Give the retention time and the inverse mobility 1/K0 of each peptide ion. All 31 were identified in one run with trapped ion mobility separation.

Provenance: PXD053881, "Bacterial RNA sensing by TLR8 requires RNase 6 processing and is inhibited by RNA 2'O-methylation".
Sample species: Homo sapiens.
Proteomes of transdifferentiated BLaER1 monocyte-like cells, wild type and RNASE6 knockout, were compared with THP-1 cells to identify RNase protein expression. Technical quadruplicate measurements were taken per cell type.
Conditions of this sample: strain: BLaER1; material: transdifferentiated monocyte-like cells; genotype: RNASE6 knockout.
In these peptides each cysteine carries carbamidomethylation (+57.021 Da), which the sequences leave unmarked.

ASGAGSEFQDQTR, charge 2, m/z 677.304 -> 1/K0 0.921, RT 11.9 min
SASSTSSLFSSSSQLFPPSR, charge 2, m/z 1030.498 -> 1/K0 1.167, RT 72.9 min
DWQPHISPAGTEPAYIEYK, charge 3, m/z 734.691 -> 1/K0 0.892, RT 65.5 min
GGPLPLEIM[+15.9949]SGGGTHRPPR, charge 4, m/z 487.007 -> 1/K0 0.781, RT 33.6 min
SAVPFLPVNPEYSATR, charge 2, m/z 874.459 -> 1/K0 1.063, RT 73.3 min
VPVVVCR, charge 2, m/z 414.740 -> 1/K0 0.749, RT 17.7 min
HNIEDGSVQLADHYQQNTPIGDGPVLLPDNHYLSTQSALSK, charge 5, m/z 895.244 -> 1/K0 1.080, RT 72.4 min
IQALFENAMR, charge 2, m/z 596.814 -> 1/K0 0.890, RT 55.0 min
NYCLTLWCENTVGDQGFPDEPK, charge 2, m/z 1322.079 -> 1/K0 1.305, RT 80.2 min
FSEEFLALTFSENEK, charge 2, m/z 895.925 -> 1/K0 1.100, RT 82.1 min
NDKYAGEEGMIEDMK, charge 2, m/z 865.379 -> 1/K0 1.055, RT 39.3 min
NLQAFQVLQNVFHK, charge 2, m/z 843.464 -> 1/K0 1.132, RT 82.9 min
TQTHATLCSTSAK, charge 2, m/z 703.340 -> 1/K0 0.986, RT 6.5 min
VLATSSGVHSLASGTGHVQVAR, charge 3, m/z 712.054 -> 1/K0 1.003, RT 31.1 min
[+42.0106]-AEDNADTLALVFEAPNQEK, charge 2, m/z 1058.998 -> 1/K0 1.178, RT 81.4 min
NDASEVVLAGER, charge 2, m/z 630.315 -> 1/K0 0.899, RT 30.4 min
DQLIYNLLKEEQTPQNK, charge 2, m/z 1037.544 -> 1/K0 1.227, RT 71.1 min
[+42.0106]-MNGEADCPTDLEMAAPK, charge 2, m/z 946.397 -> 1/K0 1.142, RT 66.6 min
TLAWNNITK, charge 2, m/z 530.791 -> 1/K0 0.835, RT 43.0 min
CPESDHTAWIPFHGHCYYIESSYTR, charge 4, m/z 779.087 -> 1/K0 0.956, RT 60.8 min
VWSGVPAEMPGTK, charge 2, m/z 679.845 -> 1/K0 0.932, RT 51.0 min
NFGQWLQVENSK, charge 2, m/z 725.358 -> 1/K0 0.972, RT 64.5 min
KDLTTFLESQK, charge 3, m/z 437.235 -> 1/K0 0.722, RT 44.9 min
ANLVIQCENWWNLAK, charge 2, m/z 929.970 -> 1/K0 1.117, RT 82.5 min
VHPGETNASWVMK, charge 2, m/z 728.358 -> 1/K0 0.982, RT 27.5 min
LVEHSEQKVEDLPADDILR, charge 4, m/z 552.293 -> 1/K0 0.860, RT 47.8 min
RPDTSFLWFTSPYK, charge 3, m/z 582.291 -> 1/K0 0.803, RT 76.3 min
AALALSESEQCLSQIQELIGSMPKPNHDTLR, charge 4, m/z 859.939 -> 1/K0 1.016, RT 87.7 min
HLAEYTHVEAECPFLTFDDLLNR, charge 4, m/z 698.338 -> 1/K0 0.977, RT 83.4 min
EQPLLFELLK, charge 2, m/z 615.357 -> 1/K0 0.937, RT 87.4 min
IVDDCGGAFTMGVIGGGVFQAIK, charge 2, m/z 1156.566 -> 1/K0 1.238, RT 87.8 min